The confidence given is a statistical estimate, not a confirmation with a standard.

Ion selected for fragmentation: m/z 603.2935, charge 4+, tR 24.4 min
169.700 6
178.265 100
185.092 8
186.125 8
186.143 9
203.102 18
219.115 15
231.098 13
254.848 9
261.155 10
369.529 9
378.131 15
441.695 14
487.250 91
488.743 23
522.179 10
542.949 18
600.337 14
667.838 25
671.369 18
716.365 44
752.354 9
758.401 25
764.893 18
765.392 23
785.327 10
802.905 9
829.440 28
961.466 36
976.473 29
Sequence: GPDKEEEPPPPASHGQGWRPGGK
Conf.: 0.60
Not ruled out: n/a
Observed mass: 2409.145 Da
Peak labels:
ion	m/z
y3	261.16
y13(2+)	667.84
y14(2+)	716.37
y15(2+)	764.89
b7	785.33
b8(2+)	441.70
y2-18	186.13
y15(2+) 13C	765.39
Probable co-eluting peptide: TEM(ox)ASALPENK (2+, m/z 603.79): b2 231.10, b3 378.13, y4 487.25, y5 600.34, y6 671.37, y7 758.40, y8 829.44, y9 976.47

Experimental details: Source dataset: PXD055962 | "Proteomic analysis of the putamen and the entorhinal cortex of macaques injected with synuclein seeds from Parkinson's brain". The digestion used trypsin. Acquisition: HCD on Orbitrap Fusion Lumos.